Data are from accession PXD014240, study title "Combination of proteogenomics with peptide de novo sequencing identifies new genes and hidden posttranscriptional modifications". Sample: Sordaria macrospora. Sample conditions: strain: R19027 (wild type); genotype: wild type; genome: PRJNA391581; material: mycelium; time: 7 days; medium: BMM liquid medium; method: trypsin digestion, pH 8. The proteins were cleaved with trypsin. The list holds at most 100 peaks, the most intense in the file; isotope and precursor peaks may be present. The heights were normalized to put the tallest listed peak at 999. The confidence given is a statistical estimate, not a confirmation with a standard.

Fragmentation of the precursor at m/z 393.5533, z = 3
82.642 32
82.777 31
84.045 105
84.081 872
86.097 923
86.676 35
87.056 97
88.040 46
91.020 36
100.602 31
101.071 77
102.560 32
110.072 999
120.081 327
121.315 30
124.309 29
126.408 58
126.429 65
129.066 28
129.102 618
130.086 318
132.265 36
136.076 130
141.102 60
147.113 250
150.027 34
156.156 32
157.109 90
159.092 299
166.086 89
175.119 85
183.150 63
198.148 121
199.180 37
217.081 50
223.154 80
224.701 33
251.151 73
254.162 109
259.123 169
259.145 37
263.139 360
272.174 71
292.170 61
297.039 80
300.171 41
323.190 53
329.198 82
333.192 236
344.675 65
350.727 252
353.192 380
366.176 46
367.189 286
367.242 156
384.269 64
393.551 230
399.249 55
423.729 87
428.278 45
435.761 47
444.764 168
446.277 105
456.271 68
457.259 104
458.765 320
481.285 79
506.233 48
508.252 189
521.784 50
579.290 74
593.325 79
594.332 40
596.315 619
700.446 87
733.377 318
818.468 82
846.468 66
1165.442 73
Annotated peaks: y1 (147.113), y2 (333.192), y3 (446.277), y4++ (292.170), b2 (254.162), b3 (367.242), b4 (481.285), b5 (596.315), b6 (733.377), b6++ (367.189), b7 (846.468), b7++ (423.729), y1-H2O (129.102), y1-NH3 (130.086), b3-H2O++ (175.119), b5-NH3 (579.290), b8-NH3++ (508.252), a7 (818.468), prec+++ (393.551), HL-CO internal (223.154), HL internal (251.151), LW-CO internal (272.174), LW internal (300.171), DHL internal (366.176), imm(K-NH3) (84.081), imm(L/I) (86.097), imm(N) (87.056), imm(D) (88.040), imm(H) (110.072), imm(W) (159.092)
Putative IDs:
1) RPINDHLWK (0.99)
Mods: none
Chemical formula: C54H83N17O13
Calculated mass: 1177.6356 Da
Matched intensity: 63%
Protein: Large ribosomal subunit protein uL2m (SMACR_04259, A0A8S8ZR49)
Residues: 85-93
Protein's organism: Sordaria macrospora
Measured neutral mass: 1177.638 Da
Order not fixed by the main ion series: R1-P2